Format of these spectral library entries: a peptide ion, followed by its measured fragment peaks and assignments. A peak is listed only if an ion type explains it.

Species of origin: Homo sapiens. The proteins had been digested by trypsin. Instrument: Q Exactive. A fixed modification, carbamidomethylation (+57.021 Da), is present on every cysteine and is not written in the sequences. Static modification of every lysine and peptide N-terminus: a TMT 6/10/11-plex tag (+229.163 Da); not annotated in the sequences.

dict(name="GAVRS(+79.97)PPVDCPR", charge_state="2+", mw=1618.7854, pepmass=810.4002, msms=[(112.087, 14, "R-NH3 immonium"), (175.119, 34, "y1"), (230.170, 100, "intact tag"), (255.145, 14, "y2-NH3"), (259.197, 10, "a1"), (272.171, 17, "y2"), (287.191, 20, "b1"), (330.234, 10, "a2"), (358.228, 34, "b2"), (409.209, 9, "int. PPVD"), (415.176, 13, "y3-NH3"), (432.202, 72, "y3"), (457.297, 24, "b3"), (596.373, 11, "b4-NH3"), (613.399, 15, "b4"), (682.418, 40, "b5-H3PO4"), (761.405, 19, "prec-H3PO4 2+"), (840.401, 51, "y7"), (909.424, 14, "y8-H3PO4"), (1090.618, 15, "b9-H3PO4")])
Match probability: 0.99

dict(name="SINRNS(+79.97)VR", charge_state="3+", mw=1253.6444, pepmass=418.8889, msms=[(112.087, 36, "R-NH3 immonium"), (157.108, 9, "y1-H2O"), (158.092, 39, "y1-NH3"), (175.119, 100, "y1"), (230.170, 58, "intact tag"), (274.187, 16, "y2"), (289.206, 15, "a1"), (317.201, 50, "b1"), (343.209, 16, "y3-H3PO4"), (350.718, 39, "b4 2+"), (386.229, 65, "prec-H3PO4 3+"), (402.291, 14, "a2"), (407.739, 17, "b5 2+"), (430.286, 33, "b2"), (442.251, 27, "b6-H3PO4 2+"), (457.251, 28, "y4-H3PO4"), (544.329, 17, "b3"), (797.443, 11, "b5-NH3")])
Match probability: 0.99

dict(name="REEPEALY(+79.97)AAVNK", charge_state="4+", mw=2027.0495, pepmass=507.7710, msms=[(136.075, 8, "Y immonium"), (216.041, 66, "Y(ph) immonium"), (227.102, 5, "int. EP"), (230.170, 56, "intact tag"), (298.139, 4, "int. PEA"), (322.681, 7, "b3 2+"), (376.275, 56, "y1"), (428.158, 5, "int. ALY(+79.97)"), (435.728, 49, "b5 2+"), (471.247, 70, "b6 2+"), (473.291, 22, "y2-NH3"), (490.317, 100, "y2"), (518.784, 6, "b7-H2O 2+"), (527.789, 87, "b7 2+"), (589.386, 7, "y3"), (616.359, 6, "a3"), (627.328, 7, "b3-NH3"), (640.299, 5, "b8-H2O 2+"), (644.353, 14, "b3"), (649.303, 62, "b8 2+"), (684.821, 9, "b9 2+"), (685.321, 11, "b9 2+ isotope"), (720.340, 4, "b10 2+"), (853.418, 4, "b5-NH3"), (870.448, 12, "b5"), (913.493, 8, "a6"), (941.486, 25, "b6"), (1026.573, 7, "a7"), (1054.573, 8, "b7")])
Match probability: 0.99

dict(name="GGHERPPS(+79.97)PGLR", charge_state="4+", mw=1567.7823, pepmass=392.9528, msms=[(110.071, 100, "H immonium"), (112.087, 18, "R-NH3 immonium"), (157.108, 5, "y1-H2O"), (158.092, 17, "y1-NH3"), (175.118, 45, "y1"), (195.112, 6, "int. PP"), (221.642, 9, "y4 2+"), (230.170, 39, "intact tag"), (241.139, 17, "b3 2+"), (256.142, 10, "b5 3+"), (259.195, 8, "a1"), (286.151, 14, "int. ER"), (287.191, 21, "b1"), (288.202, 8, "y2"), (288.493, 12, "b6 3+"), (305.660, 5, "b4 2+"), (316.217, 33, "a2"), (328.197, 4, "y3-NH3"), (344.212, 81, "b2"), (345.224, 38, "y3"), (375.197, 23, "b5-NH3 2+"), (383.710, 16, "b5 2+"), (425.248, 9, "y4-NH3"), (431.255, 8, "y8-H3PO4 2+"), (432.235, 4, "b6 2+"), (442.276, 38, "y4"), (453.277, 10, "a3"), (481.272, 15, "b3"), (495.777, 17, "y9-H3PO4 2+"), (511.298, 12, "y5-H3PO4"), (515.273, 8, "b8-H3PO4 2+"), (608.351, 10, "y6-H3PO4"), (610.315, 9, "b4"), (705.400, 8, "y7-H3PO4"), (749.389, 6, "b5-NH3")])
Match probability: 0.99